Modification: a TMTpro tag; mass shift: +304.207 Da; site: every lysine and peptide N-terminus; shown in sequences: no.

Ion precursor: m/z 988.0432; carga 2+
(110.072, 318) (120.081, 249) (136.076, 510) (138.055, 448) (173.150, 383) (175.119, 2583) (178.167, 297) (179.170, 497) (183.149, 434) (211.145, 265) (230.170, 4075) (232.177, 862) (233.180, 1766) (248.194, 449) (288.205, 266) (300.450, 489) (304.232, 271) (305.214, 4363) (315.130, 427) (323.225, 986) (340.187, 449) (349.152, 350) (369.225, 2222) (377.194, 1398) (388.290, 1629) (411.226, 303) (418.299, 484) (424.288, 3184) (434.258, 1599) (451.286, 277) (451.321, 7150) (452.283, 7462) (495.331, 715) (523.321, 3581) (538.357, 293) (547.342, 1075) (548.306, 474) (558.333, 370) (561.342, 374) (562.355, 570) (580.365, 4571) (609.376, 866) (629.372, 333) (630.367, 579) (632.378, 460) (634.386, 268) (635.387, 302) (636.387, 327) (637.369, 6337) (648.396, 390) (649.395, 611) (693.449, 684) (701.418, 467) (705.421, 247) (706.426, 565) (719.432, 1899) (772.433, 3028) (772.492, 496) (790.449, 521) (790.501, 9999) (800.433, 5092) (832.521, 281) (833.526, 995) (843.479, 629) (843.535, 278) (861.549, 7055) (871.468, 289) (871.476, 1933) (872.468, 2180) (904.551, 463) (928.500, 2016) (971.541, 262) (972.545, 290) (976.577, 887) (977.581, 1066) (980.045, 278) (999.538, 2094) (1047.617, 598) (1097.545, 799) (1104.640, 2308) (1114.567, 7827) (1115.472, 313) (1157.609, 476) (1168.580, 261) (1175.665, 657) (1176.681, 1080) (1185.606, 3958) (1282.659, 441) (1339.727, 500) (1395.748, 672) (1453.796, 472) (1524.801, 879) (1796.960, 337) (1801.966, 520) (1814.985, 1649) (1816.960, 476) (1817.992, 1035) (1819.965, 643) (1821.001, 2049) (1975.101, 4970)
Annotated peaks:
* 120.081 = Imm-F
* 136.076 = Imm-Y
* 183.149 = int(PI-CO)
* 211.145 = int(PI)
* 349.152 = int(ANY)
* 411.226 = int(APIE)
* 424.288 = a1
* 451.321 = y1
* 452.283 = b1
* 495.331 = a2
* 523.321 = b2
* 562.355 = y2-H2O
* 580.365 = y2
* 609.376 = a3
* 637.369 = b3
* 693.449 = y3
* 772.492 = y4-H2O
* 790.501 = y4
* 800.433 = b4
* 843.479 = a5
* 843.535 = y5-H2O
* 861.549 = y5
* 871.468 = b5
* 928.500 = b6
* 971.541 = a7
* 972.545 = a7+i
* 976.577 = y6
* 977.581 = y6+i
* 999.538 = b7
* 1047.617 = y7
* 1097.545 = b8-NH3
* 1104.640 = y8
* 1114.567 = b8
* 1157.609 = a9
* 1168.580 = b9-NH3
* 1175.665 = y9
* 1185.606 = b9
* 1282.659 = b10
* 1395.748 = b11
* 1524.801 = b12
* 1975.101 = precursor
Rank 1: FANYAGADAPIEK
Confidence: almost certain, 99%
Chemical formula: C78[13C]14H141N17[15N]4O26
Bond coverage: 12 of 12
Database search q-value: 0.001
Observed mass: 1974.072 Da

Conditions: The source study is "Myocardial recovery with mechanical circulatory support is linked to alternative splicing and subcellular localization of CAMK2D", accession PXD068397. The analysed material came from Homo sapiens. Digestion enzyme: trypsin. MS used: Q Exactive HF-X. The peak lists were processed by MaxQuant, which moves fragments of known charge to their 1+ m/z.